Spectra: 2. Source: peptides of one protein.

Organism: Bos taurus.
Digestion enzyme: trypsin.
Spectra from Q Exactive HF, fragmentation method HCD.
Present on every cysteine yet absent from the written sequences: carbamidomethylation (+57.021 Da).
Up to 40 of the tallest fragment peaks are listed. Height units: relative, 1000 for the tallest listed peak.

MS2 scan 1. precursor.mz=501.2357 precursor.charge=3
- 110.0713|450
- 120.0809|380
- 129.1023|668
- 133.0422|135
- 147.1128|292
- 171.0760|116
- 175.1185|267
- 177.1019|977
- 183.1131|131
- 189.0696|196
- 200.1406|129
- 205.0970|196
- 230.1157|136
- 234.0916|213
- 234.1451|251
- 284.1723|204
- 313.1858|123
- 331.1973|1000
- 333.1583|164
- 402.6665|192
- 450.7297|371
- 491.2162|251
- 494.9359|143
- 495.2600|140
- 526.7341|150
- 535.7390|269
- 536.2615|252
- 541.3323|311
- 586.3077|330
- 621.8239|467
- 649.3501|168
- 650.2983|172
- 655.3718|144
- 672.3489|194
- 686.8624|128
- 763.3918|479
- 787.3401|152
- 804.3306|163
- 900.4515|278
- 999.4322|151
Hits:
1. GFQVAPDHHNDHK, very high
Assigned peaks:
147.1128: y1+
284.1723: y2+
650.2983: y5+
999.4322: y8+
535.7390: y9++
205.0970: b2+
333.1583: b3+
129.1023: y1-H2O+
491.2162: y8-H2O++
526.7341: y9-H2O++
177.1019: a2+
110.0713: imm. H
120.0809: imm. F

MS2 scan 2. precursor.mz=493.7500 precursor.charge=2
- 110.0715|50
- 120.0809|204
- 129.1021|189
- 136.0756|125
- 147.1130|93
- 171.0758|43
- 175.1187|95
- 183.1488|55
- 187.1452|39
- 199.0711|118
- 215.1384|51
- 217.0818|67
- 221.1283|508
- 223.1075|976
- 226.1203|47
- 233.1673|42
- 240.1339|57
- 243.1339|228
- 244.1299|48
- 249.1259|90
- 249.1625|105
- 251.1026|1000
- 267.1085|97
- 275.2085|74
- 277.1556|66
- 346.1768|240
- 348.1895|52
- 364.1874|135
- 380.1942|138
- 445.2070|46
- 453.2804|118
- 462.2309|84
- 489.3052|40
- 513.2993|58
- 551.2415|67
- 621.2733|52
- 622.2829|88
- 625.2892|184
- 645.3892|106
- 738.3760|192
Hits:
1. TFIYNNSK, very high
Assigned peaks:
147.1130: y1+
348.1895: y3+
462.2309: y4+
625.2892: y5+
738.3760: y6+
249.1259: b2+
129.1021: y1-H2O+
445.2070: y4-NH3+
223.1075: y4-NH3++
622.2829: b5-NH3+
221.1283: a2+
277.1556: internal IY
120.0809: imm. F
136.0756: imm. Y

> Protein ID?
Cytoplasmic aconitate hydratase (ACO1, Q0VCU1).

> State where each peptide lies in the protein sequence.
GFQVAPDHHNDHK (401-413), TFIYNNSK (414-421).

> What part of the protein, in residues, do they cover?
Together they cover 21 out of 889 residues (2%).